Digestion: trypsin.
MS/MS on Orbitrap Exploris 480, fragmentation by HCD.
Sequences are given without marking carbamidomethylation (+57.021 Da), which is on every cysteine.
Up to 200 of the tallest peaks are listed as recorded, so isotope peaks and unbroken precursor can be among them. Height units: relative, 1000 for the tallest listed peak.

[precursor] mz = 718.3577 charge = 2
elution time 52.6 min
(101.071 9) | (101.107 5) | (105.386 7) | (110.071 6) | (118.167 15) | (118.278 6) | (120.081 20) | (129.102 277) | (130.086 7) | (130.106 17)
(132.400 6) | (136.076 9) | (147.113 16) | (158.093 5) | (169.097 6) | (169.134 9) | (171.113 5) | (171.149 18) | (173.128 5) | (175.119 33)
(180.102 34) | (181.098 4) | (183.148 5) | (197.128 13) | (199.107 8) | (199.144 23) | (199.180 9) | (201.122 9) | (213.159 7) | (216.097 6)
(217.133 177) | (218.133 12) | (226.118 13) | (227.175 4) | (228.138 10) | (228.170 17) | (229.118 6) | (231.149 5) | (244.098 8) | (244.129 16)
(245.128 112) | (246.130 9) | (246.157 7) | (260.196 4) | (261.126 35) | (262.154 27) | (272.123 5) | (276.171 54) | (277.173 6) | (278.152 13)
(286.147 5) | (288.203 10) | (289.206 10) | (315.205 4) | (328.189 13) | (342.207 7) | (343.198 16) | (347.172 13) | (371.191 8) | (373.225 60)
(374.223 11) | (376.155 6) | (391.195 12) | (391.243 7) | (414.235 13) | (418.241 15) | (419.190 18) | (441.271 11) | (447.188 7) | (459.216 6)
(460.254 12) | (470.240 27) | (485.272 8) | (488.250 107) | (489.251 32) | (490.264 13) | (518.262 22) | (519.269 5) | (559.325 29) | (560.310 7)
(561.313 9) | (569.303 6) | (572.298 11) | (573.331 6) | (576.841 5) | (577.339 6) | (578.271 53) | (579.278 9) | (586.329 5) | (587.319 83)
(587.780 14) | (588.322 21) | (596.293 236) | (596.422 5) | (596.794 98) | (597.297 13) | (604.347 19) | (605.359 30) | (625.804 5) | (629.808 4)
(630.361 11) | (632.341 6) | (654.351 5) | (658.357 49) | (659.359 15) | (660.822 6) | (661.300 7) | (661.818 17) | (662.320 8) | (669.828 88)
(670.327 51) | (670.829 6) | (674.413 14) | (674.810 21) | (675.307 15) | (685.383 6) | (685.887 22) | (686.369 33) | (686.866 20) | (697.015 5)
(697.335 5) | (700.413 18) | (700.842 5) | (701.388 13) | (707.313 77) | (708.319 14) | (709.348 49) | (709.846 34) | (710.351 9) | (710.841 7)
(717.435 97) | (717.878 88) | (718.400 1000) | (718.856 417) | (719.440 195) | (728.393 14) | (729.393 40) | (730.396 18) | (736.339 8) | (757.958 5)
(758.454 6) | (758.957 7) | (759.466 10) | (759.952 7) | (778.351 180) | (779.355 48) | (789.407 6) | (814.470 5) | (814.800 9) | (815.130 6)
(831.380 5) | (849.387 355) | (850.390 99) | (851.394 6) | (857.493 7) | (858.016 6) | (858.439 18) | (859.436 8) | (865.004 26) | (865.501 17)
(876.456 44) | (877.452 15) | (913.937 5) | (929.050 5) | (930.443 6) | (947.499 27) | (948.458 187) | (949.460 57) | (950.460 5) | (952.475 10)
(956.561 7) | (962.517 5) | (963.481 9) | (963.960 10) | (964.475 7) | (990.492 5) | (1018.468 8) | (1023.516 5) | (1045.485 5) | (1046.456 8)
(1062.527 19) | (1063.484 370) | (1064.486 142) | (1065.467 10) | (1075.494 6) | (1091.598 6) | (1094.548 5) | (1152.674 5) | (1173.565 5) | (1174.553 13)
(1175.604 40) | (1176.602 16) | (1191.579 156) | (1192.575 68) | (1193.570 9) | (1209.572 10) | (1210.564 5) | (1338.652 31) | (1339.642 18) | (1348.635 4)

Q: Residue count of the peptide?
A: 13 residues.

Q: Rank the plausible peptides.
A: PFKDVAAECGVSR
Chance of being right: 99%
Next best: none in contention

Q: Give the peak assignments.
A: 175.119 -> y1; 262.154 -> y2; 418.241 -> y4; 578.271 -> y5; 707.313 -> y6; 778.351 -> y7; 849.387 -> y8; 948.458 -> y9; 1063.484 -> y10; 1191.579 -> y11; 596.293 -> y11++; 1338.652 -> y12; 669.828 -> y12++; 245.128 -> b2; 373.225 -> b3; 488.250 -> b4; 587.319 -> b5; 658.357 -> b6; 729.393 -> b7; 858.439 -> b8; 1018.468 -> b9; 1075.494 -> b10; 1174.553 -> b11; 587.780 -> b11++; 158.093 -> y1-NH3; 831.380 -> y8-H2O; 930.443 -> y9-H2O; 1046.456 -> y10-NH3; 1173.565 -> y11-H2O; 660.822 -> y12-H2O++; 470.240 -> b4-H2O; 569.303 -> b5-H2O; 217.133 -> a2; 460.254 -> a4; 559.325 -> a5; 630.361 -> a6; 709.348 -> prec-H2O++; 171.113 -> int. VA; 244.129 -> int. KD; 272.123 -> int. AAE; 276.171 -> int. FK; 343.198 -> int. KDV; 371.191 -> int. VAAE; 391.195 -> int. FKD; 414.235 -> int. KDVA; 490.264 -> int. FKDV; 101.107 -> immonium K; 120.081 -> immonium F; 246.130 -> b2 13C; 277.173 -> int. FK 13C; 489.251 -> b4 13C; 579.278 -> y5 13C; 588.322 -> b5 13C; 596.794 -> y11++ 13C; 597.297 -> y11++ 13C2; 659.359 -> b6 13C; 670.327 -> y12++ 13C; 670.829 -> y12++ 13C2; 708.319 -> y6 13C; 709.846 -> prec-H2O++ 13C; 710.351 -> prec-H2O++ 13C2; 730.396 -> b7 13C; 779.355 -> y7 13C; 850.390 -> y8 13C; 851.394 -> y8 13C2; 859.436 -> b8 13C; 949.460 -> y9 13C; 950.460 -> y9 13C2; 1064.486 -> y10 13C; 1192.575 -> y11 13C; 1193.570 -> y11 13C2